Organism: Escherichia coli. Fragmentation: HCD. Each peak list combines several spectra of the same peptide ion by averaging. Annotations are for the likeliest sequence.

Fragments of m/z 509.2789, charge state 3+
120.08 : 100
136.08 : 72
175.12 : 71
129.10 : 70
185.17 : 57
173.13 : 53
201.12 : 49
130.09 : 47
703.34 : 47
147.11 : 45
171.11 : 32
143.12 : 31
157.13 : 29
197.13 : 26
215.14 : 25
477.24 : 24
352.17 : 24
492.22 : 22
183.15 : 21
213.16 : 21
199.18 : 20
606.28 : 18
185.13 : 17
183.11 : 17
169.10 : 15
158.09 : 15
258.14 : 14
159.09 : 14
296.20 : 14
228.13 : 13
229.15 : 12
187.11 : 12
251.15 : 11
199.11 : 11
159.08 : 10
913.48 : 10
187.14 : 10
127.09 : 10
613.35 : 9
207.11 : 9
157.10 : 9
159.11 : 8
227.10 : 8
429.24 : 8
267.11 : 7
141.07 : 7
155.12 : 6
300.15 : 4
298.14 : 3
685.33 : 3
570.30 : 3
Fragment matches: 158.09: y1-NH3+, 173.13: a2+, 175.12: y1+, 183.11: b2-H2O+, 201.12: b2+, 296.20: b3-H2O+, 300.15: int. DLA, 352.17: y7++, 429.24: b4+, 477.24: y5+, 606.28: y6+, 613.35: b6+, 685.33: y7-H2O+, 703.34: y7+, 913.48: y9+
Match: SLLDLAPIPEGSSAR (prob. 99%)
Mods: none | Chemical formula: C66H112N18O23 | Calculated mass: 1524.8148 Da | Share of listed intensity explained: 31% | Bond coverage: 7 of 14 | Protein: Luciferase-like monooxygenase (yhbW, P0ADV5) | Protein positions: 9-23 | Species: Escherichia coli | Residues whose order the peaks leave open: S1-L2, L3-D4, L5-A6, P7-I8, G11-A14